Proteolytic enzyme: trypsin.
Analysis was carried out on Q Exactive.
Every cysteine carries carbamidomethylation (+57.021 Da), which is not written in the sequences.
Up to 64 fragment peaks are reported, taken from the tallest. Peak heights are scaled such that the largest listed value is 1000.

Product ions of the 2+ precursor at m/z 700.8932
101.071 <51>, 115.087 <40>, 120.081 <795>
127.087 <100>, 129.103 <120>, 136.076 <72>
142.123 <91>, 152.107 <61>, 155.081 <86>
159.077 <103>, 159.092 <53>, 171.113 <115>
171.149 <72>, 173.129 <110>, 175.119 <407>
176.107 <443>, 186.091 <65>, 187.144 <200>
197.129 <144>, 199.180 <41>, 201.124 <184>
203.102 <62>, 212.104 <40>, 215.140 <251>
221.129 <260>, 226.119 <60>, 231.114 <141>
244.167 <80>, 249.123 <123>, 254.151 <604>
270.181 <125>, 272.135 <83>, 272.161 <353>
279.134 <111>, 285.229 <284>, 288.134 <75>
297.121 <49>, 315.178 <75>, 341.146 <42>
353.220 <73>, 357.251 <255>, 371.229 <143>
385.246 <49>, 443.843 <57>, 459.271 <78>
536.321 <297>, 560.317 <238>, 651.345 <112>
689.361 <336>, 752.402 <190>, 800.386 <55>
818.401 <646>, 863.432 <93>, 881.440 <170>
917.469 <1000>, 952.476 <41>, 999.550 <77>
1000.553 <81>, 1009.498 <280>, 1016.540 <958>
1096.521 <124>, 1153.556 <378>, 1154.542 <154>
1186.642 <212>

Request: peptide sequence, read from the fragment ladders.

Charge 2+ and m/z 700.8932 put the neutral mass of the precursor at 1399.772 Da.

y ladder, read from the C-terminal end, beginning with water plus a proton (19.018):
y1 175.119: +156.101 = R
y? 459.271: +284.152 = a gap that could be Q + R
y? 560.317: +101.046 = T
y? 689.361: +129.044 = E
y? 818.401: +129.040 = E
y? 917.469: +99.068 = V
y? 1016.540: +99.071 = V
y? 1186.642: +170.102 = a gap that could be A + V, or G + L/I
Going from the last y ion to the whole peptide (MH+): 214.14 = a gap that could be L/I + T

b ions: N-terminus first, starting mass one proton (1.007):
b2 215.140: +214.133 = a gap that could be L/I + T
b3 272.161: +57.021 = G
b4 385.246: +113.085 = L/I
b? 999.550: +614.304 = a gap of unknown composition
From the last b ion to the whole peptide (MH+, less water): 383.22 = a gap of unknown composition

From b 999.550, y 459.271 and the neutral mass: 57.03 = G
From b 999.550, y 175.119 and the neutral mass: 227.12 = a gap that could be L/I + N, or Q + V

Sequence with mass gaps: <gap 214.133>GLVVEETG<gap 227.12>R. Any L could be I.

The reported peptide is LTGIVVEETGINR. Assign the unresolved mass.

Gap 214.133 -> LT (214.132)
Gap 227.12 -> IN (227.127)
Whole peptide: calculated 1399.767 Da, measured 1399.772.

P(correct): 0.99
Assigned peaks:
* 917.469 = y8
* 1016.540 = y9
* 818.401 = y7
* 254.151 = b3-H2O
* 175.119 = y1
* 272.161 = b3
* 689.361 = y6
* 357.251 = a4
* 215.140 = b2
* 560.317 = y5
* 1186.642 = y11
* 187.144 = a2
* 197.129 = b2-H2O
* 371.229 = int TGIV
* 270.181 = int GIV
* 171.113 = int GI
* 159.077 = int TG
* 272.135 = y2-NH3
* 1000.553 = b10 13C
* 244.167 = a3
* 459.271 = y4
* 999.550 = b10
* 800.386 = y7-H2O
* 385.246 = b4